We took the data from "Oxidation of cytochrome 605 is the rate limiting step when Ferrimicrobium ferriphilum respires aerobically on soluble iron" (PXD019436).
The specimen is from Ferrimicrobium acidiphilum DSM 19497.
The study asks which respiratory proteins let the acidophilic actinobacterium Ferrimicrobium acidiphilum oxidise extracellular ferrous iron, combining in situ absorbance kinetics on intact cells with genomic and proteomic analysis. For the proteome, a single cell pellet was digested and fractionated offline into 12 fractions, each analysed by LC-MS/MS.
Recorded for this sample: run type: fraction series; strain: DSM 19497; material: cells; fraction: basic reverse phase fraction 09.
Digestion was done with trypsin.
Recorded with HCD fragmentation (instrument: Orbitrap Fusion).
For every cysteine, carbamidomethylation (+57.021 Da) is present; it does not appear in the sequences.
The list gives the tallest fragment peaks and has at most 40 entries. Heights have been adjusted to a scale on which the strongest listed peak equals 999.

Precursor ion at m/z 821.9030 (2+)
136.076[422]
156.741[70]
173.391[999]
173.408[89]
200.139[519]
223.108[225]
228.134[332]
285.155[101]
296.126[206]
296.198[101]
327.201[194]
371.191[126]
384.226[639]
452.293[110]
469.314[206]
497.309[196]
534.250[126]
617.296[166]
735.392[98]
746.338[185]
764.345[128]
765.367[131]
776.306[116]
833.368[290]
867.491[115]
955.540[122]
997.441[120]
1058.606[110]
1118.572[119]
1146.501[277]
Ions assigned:
- imm. Y, 136.076
- a_2, 200.139
- b_2, 228.134
- y_2, 296.126
- b_3, 327.201
- int(PTTA), 371.191
- b_4, 384.226
- a_5, 469.314
- b_5, 497.309
- y_6, 776.306
- b_9, 867.491
- y_10, 1146.501
Match: NIVGIPTTAYTESYN
Chance of being right: 90%
Modifications: none
Elemental formula: C73H111N17O26
Precursor mass error: +1.7 ppm
Bond coverage: 6 of 14
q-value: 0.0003
Protein's organism: Ferrimicrobium acidiphilum
Peptide ends: one end was not made by the enzyme
Residues whose order the peaks leave open: N1-I2, P6-A9, Y10-S13, Y14-N15